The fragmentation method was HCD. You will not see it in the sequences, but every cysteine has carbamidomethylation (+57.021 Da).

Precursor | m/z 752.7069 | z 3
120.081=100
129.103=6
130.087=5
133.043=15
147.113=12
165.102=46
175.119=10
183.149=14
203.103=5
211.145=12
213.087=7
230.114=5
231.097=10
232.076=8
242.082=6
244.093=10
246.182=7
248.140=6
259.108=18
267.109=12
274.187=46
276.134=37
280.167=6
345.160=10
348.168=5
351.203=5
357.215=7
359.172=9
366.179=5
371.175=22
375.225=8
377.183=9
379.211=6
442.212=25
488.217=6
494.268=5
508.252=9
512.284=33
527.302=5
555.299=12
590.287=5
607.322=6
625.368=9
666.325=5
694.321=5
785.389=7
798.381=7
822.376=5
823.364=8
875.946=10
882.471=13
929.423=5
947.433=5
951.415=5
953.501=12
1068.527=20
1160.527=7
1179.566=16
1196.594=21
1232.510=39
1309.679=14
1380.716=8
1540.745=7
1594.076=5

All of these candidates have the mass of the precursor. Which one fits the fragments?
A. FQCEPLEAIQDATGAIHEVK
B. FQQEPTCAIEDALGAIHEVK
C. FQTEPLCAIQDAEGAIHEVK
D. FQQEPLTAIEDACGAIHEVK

Option C. Ion types: b and y; matched: 6 for A, 6 for B, 16 for C and 6 for D.

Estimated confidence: secure, 99%
Peak labels: Imm-F at 120.081; y1-H2O at 129.103; y1-NH3 at 130.087; Imm-C(cam) at 133.043; y1 at 147.113; internal-PL-CO at 183.149; internal-TE-CO at 203.103; internal-PL at 211.145; internal-TE-H2O at 213.087; internal-QT at 230.114; internal-TE at 231.097; internal-CA at 232.076; internal-QD at 244.093; y2 at 246.182; a2 at 248.140; b2-NH3 at 259.108; internal-HE at 267.109; b2 at 276.134; internal-LCA at 345.160; internal-HEV-H2O at 348.168; y3-H2O at 357.215; b3-H2O at 359.172; internal-HEV at 366.179; internal-PLC at 371.175; y3 at 375.225; b3 at 377.183; internal-GAIH at 379.211; internal-PLCA at 442.212; b4-H2O at 488.217; y4-H2O at 494.268; y4 at 512.284; internal-PLCAI at 555.299; y11-NH3++ at 590.287; y5 at 625.368; y16++ at 875.946; y8 at 882.471; b8-H2O at 929.423; b8 at 947.433; y9 at 953.501; y10 at 1068.527; y11-NH3 at 1179.566; y11 at 1196.594; y12 at 1309.679; y13 at 1380.716; y14 at 1540.745